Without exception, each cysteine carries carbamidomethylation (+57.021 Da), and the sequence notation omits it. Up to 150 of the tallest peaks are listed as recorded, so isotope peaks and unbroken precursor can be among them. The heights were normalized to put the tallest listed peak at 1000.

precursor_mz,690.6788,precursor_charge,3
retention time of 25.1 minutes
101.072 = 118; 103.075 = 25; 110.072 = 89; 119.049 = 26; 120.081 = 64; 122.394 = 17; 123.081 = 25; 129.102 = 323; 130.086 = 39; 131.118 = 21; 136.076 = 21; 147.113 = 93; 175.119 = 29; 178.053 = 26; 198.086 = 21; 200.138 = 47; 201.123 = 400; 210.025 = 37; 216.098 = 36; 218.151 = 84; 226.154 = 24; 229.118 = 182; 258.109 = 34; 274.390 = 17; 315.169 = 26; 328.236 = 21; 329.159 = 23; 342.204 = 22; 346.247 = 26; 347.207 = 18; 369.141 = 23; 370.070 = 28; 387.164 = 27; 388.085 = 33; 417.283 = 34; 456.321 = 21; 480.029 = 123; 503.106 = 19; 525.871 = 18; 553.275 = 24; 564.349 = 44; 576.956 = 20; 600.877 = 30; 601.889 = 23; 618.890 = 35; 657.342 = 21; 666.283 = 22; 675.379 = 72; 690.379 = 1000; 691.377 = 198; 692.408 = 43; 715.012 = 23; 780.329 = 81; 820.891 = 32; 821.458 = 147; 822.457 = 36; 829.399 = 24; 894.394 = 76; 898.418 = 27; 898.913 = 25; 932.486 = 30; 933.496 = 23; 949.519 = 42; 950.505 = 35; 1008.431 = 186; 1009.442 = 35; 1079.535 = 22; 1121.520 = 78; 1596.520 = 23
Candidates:
1) DILAHDNDNLQEQFAKAK, high, 99%
Explained intensity: 52%; Protein: Testis-specific gene 10 protein (TSGA10, Q9BZW7); Order not shown by the fragments: D1-I2, H5-D8
Ions assigned:
  147.11 y1
  218.15 y2
  346.25 y3
  417.28 y4
  564.35 y5
  692.41 y6
  821.46 y7
  949.52 y8
  829.40 y14²⁺
  229.12 b2
  342.20 b3
  894.39 b8
  1008.43 b9
  1121.52 b10
  129.10 y1-H2O
  130.09 y1-NH3
  200.14 y2-H2O
  328.24 y3-H2O
  675.38 y6-NH3
  932.49 y8-NH3
  820.89 y14-NH3²⁺
  201.12 a2
  258.11 QE internal
  347.21 FAK internal
  101.07 Imm-Q
  110.07 Imm-H
  120.08 Imm-F
  822.46 y7 isotope
  933.50 y8-NH3 isotope
  1009.44 b9 isotope

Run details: Source organism: Homo sapiens. Experimental condition: material: ejaculated spermatozoa. The proteins underwent trypsin digestion. The method of fragmentation was HCD.